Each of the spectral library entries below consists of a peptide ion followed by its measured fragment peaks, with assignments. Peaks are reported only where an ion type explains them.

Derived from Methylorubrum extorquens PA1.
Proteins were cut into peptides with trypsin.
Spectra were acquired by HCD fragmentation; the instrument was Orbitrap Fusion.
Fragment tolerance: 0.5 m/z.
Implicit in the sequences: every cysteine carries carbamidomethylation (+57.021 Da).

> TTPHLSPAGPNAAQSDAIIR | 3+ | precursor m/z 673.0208
175.2 ... 36 (y1)
203.2 ... 9 (b2)
288.1 ... 17 (y2)
401.8 ... 11 (y7²⁺)
437.2 ... 20 (b4)
472.3 ... 39 (y4)
537.2 ... 25 (b11²⁺)
550.3 ... 22 (b5)
564.0 ... 11 (b12-H2O²⁺)
572.8 ... 40 (b12²⁺)
587.4 ... 21 (y5)
607.1 ... 9 (y12²⁺)
637.4 ... 22 (b6)
642.4 ... 9 (y13²⁺)
784.5 ... 17 (y7-H2O)
802.6 ... 100 (y7)
803.5 ... 29 (y7+i)
805.5 ... 21 (b8)
862.5 ... 38 (b9)
863.6 ... 20 (b9+i)
873.6 ... 76 (y8)
874.6 ... 26 (y8+i)
1058.6 ... 12 (y10)
1073.6 ... 12 (b11)
ID confidence: confident, 99%